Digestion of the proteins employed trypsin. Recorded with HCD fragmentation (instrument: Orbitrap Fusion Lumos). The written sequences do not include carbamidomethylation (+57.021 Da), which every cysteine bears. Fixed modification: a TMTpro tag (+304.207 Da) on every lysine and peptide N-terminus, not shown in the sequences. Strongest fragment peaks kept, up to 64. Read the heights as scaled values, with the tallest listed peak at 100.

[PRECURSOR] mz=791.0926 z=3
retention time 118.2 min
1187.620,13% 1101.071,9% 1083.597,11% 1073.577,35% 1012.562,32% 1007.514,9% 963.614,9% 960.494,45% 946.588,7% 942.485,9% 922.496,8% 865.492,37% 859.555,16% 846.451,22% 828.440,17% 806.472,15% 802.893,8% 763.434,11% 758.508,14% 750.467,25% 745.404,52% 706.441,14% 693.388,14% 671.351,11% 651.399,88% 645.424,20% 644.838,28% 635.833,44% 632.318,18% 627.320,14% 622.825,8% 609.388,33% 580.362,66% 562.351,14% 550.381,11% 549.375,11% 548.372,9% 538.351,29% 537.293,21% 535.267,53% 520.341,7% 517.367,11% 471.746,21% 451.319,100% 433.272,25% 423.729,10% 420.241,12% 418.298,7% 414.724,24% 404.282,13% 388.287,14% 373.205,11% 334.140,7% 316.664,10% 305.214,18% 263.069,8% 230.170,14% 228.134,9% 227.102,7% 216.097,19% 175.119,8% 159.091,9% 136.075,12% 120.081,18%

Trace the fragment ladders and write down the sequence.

Precursor at m/z 791.0926 and 3+, hence neutral mass 2370.256 Da.

y ions read from the C-terminal end; the starting point is water plus a proton (19.018):
y1 451.319: +432.301 = K(+304.21)
y2 580.362: +129.043 = E
y3 651.399: +71.037 = A
y4 750.467: +99.068 = V
y5 865.492: +115.025 = D
y6 1012.562: +147.070 = F
y7 1083.597: +71.035 = A
From the last y ion to the whole peptide (MH+): 1287.67 = an unresolved gap

b series (read from the N-terminus; start 1.007, a proton):
b1 420.241: +419.234 = D with the terminal +304.21
b2 535.267: +115.026 = D
b3 632.318: +97.051 = P
b4 745.404: +113.086 = L/I
b5 846.451: +101.047 = T
b6 960.494: +114.043 = N
b7 1073.577: +113.083 = L/I
b8 1187.620: +114.043 = N

Between the cleavages of b 1187.620 and y 1083.597, by the precursor mass: 101.05 = T

With a calculated mass of 2370.256 Da, DDPLTNLNTAFDVAEK is the matched peptide. Caveat: nothing in these steps tells L from I.

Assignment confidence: 99%
Explained peaks: 451.319 is y1; 580.362 is y2; 651.399 is y3; 750.467 is y4; 865.492 is y5; 1012.562 is y6; 1083.597 is y7; 420.241 is b1; 535.267 is b2; 632.318 is b3; 745.404 is b4; 846.451 is b5; 960.494 is b6; 1073.577 is b7; 1187.620 is b8; 562.351 is y2-H2O; 828.440 is b5-H2O; 942.485 is b6-H2O; 216.097 is internal TN; 228.134 is internal NL; 334.140 is internal AFD; 120.081 is imm. F; 305.214 is cleaved tag